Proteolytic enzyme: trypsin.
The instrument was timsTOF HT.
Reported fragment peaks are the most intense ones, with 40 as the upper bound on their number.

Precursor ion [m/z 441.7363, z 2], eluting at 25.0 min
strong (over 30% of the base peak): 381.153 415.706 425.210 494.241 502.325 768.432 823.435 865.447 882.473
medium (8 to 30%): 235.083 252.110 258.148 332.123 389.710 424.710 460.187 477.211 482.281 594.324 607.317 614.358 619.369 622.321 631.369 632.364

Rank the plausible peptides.
NHEILEK
P(correct): 0.99
Runners-up: none in contention

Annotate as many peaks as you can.
- b2-NH3, 235.08
- b2, 252.11
- y2-H2O, 258.15
- b3, 381.15
- b4-NH3, 477.21
- b4, 494.24
- y4, 502.33
- b5, 607.32
- y5, 631.37
- y6, 768.43
- parent, 882.47

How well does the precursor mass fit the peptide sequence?
Taking 441.7376 as the calculated m/z, the error equals -3.0 ppm.

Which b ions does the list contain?
b2, b3, b4 and b5.

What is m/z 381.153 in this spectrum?
The peak at m/z 381.153 belongs to b3, i.e. the first 3 residues (NHE), charge 1+.